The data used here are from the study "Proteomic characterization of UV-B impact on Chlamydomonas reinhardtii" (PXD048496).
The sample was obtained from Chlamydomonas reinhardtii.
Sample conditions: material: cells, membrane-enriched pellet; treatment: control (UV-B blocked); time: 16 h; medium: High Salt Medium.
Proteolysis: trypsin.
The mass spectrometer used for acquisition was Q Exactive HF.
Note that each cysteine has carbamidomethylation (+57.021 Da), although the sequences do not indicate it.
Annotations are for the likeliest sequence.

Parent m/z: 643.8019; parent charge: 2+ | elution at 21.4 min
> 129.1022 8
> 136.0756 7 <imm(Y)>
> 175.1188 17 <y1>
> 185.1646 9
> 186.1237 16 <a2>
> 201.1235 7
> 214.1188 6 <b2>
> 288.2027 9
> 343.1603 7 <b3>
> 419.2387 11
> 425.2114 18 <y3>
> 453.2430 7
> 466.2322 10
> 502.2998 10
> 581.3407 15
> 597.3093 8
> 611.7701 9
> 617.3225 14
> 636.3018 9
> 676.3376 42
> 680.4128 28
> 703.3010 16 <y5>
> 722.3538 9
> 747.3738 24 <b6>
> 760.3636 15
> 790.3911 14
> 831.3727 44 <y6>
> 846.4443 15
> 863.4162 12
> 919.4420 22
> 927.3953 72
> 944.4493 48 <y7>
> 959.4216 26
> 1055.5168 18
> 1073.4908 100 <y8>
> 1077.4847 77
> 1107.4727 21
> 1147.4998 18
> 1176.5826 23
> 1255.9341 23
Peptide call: NVELQYDSYR
Confidence: very high
PTMs: none
Molecular formula: C56H83N15O20
Monoisotopic mass: 1285.5939 Da
Mass error: -3.6 ppm
Share of listed intensity explained: 35%
Protein match: Uncharacterized protein (CHLRE_09g414200v5, A8J4X1)
Taxon: Chlamydomonas reinhardtii